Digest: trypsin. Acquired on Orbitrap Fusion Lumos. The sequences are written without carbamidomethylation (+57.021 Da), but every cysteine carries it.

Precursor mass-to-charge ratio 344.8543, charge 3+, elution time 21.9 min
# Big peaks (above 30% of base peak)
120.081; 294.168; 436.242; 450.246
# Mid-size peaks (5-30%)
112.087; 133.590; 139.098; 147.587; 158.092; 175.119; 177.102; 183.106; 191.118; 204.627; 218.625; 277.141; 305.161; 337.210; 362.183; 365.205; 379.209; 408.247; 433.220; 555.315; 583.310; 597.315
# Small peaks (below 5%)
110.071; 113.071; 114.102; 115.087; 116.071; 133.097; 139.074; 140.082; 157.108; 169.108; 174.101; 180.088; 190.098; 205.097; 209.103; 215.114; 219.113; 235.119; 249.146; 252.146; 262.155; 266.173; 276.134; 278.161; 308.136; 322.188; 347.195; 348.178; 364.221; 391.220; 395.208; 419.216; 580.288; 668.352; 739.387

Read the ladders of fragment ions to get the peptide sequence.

With a charge of 3+, the precursor at m/z 344.8543 amounts to 1031.541 Da as a neutral molecule.

y ions, from the C-terminus, starting at water plus a proton (19.018):
y1 175.119: +156.101 = R
y2 322.188: +147.069 = F
y3 379.209: +57.021 = G
y4 450.246: +71.037 = A
y5 597.315: +147.069 = F
y6 668.352: +71.037 = A
y7 739.387: +71.035 = A
End of the y ladder to MH+: 293.16 = a gap that may be H + R (this step gives no order)

From the N-terminus, the b series, with one proton (1.007) as its origin:
b2 294.168: +293.161 = a gap that may be H + R (this step gives no order)
b3 365.205: +71.037 = A
b4 436.242: +71.037 = A
b5 583.310: +147.068 = F

That gives [293.161]AAFAGFR; these steps do not settle the rest.

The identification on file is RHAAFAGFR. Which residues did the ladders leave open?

293.161 = RH (calculated 293.160)
Whole peptide: calculated 1031.541 Da, measured 1031.541.

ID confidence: 99%
Ion assignments:
| m/z | ion |
|---|---|
| 175.119 | y1 |
| 322.188 | y2 |
| 379.209 | y3 |
| 450.246 | y4 |
| 597.315 | y5 |
| 668.352 | y6 |
| 739.387 | y7 |
| 294.168 | b2 |
| 147.587 | b2++ |
| 365.205 | b3 |
| 183.106 | b3++ |
| 436.242 | b4 |
| 218.625 | b4++ |
| 583.310 | b5 |
| 157.108 | y1-H2O |
| 158.092 | y1-NH3 |
| 305.161 | y2-NH3 |
| 362.183 | y3-NH3 |
| 433.220 | y4-NH3 |
| 580.288 | y5-NH3 |
| 277.141 | b2-NH3 |
| 139.074 | b2-NH3++ |
| 347.195 | b3-H2O |
| 348.178 | b3-NH3 |
| 174.101 | b3-H2O++ |
| 419.216 | b4-NH3 |
| 266.173 | a2 |
| 337.210 | a3 |
| 408.247 | a4 |
| 555.315 | a5 |
| 177.102 | internal-GF-CO |
| 191.118 | internal-AF-CO |
| 205.097 | internal-GF |
| 209.103 | internal-HA |
| 219.113 | internal-AF |
| 276.134 | internal-FAG |
| 110.071 | immonium H |
| 112.087 | immonium R-NH3 |
| 120.081 | immonium F |